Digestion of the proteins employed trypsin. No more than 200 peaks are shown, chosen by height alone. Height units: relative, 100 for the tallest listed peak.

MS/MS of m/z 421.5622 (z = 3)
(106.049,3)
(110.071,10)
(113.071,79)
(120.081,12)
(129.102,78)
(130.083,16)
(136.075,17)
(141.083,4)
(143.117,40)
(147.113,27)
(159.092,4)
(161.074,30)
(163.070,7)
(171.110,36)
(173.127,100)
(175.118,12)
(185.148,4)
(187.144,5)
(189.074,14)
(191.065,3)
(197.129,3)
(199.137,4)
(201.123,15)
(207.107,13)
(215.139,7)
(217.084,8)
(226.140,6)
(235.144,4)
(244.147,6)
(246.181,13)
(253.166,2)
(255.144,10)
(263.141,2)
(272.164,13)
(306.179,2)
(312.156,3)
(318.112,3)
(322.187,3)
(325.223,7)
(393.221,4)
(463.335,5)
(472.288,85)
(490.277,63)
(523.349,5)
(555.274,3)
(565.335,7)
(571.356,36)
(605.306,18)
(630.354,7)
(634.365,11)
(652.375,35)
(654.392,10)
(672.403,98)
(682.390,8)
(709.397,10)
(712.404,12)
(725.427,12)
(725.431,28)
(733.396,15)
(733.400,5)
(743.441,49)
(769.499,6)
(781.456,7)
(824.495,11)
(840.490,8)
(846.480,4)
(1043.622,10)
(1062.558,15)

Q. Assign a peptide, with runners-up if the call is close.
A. SIDTLKDPAFR - high

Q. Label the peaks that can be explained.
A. 120.081 Imm-F, 173.127 a2, 175.118 y1, 201.123 b2, 322.187 y2, 393.221 y3, 490.277 y4, 605.306 y5, 733.400 y6, 846.480 y7, 1062.558 y9

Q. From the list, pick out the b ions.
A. b2.

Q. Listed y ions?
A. y1, y2, y3, y4, y5, y6, y7 and y9.

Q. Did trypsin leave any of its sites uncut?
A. It contains 1, located after K6.